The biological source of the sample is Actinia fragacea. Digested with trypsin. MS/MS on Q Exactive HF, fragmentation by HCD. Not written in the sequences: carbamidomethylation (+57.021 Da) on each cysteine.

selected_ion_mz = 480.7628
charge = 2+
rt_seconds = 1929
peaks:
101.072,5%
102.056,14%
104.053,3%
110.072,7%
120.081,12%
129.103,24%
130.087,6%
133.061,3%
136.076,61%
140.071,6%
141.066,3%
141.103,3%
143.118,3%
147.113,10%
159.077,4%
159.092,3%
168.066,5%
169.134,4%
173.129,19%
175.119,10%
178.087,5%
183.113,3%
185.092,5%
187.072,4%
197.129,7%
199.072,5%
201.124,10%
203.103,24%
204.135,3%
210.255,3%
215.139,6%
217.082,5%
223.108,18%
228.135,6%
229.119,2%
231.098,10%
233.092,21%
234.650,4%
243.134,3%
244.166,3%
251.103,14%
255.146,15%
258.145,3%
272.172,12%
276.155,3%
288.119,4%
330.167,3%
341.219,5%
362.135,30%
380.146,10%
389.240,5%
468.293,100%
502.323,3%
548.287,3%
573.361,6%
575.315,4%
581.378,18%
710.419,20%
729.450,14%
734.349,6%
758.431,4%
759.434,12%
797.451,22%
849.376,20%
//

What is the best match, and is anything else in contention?
#1 YSEIPVPR	confident, 99%

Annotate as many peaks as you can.
imm E 102.056, imm Y 136.076, int PV-CO 169.134, y1 175.119, int PV 197.129, int SE-H2O 199.072, int EI-CO 215.139, int SE 217.082, a2 223.108, b2-H2O 233.092, y4++ 234.650, int EI 243.134, b2 251.103, y2-NH3 255.146, y2 272.172, int SEI 330.167, b3-H2O 362.135, b3 380.146, y4 468.293, y5 581.378, y6 710.419, y7 797.451

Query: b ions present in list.
b2 and b3.

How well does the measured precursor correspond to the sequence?
The theoretical m/z is 480.7611, which gives an error of +3.6 ppm.

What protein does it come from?
Uncharacterized protein LOC116301037 (LOC116301037, A0A6P8IGJ0, Actinia tenebrosa), residues 593 to 600.